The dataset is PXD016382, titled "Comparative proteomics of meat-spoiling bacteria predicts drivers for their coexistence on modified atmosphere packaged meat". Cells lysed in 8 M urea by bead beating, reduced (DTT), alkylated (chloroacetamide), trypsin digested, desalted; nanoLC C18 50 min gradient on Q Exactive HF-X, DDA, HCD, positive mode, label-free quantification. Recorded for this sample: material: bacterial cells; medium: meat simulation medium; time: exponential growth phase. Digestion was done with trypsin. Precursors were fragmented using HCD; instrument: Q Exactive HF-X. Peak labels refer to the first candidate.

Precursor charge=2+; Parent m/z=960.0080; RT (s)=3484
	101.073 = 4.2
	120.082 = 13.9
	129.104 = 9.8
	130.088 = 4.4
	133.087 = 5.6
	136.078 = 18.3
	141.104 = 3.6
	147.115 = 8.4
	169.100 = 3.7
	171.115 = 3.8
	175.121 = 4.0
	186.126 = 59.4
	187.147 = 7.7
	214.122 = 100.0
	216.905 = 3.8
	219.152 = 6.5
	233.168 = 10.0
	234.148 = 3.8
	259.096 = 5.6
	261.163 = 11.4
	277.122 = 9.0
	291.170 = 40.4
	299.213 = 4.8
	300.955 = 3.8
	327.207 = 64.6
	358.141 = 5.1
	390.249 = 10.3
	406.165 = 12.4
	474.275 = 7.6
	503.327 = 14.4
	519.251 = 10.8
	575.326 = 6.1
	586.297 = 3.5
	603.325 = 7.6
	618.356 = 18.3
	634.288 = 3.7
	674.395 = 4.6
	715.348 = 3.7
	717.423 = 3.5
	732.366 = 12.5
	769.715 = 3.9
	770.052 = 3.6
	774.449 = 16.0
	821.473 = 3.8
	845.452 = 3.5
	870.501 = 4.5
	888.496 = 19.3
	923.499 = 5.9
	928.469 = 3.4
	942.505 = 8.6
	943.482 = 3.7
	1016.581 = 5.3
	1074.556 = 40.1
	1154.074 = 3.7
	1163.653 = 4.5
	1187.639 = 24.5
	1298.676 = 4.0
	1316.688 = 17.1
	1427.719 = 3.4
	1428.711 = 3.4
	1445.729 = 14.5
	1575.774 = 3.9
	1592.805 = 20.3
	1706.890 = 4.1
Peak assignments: 147.115 (y1) | 234.148 (y2) | 291.170 (y3) | 503.327 (y5) | 618.356 (y6) | 717.423 (y7) | 774.449 (y8) | 888.496 (y9) | 1074.556 (y11) | 1187.639 (y12) | 1316.688 (y13) | 1445.729 (y14) | 1592.805 (y15) | 214.122 (b2) | 327.207 (b3) | 474.275 (b4) | 603.325 (b5) | 732.366 (b6) | 845.452 (b7) | 129.104 (y1-H2O) | 130.088 (y1-NH3) | 942.505 (y10-NH3) | 1298.676 (y13-H2O) | 1427.719 (y14-H2O) | 1428.711 (y14-NH3) | 1575.774 (y15-NH3) | 586.297 (b5-NH3) | 715.348 (b6-NH3) | 186.126 (a2) | 299.213 (a3) | 575.326 (a5) | 233.168 (int IF-CO) | 259.096 (int EE) | 261.163 (int IF) | 277.122 (int FE) | 358.141 (int DANG) | 406.165 (int FEE) | 519.251 (int IFEE) | 120.082 (immonium F)
Candidate: NVIFEEIDANGVDLVGSK
Confidence in the match: confident
Lower-ranked matches: nothing close
Molecular formula: C84H135N21O30
Precursor mass error: +17.2 ppm
Backbone bonds with an ion: 14 of 17
From protein: Pentapeptide repeat-containing protein (RAK27_01560, A0AAW9K1Y5)
Taxon: Carnobacterium maltaromaticum
Neutral mass: 1918.001 Da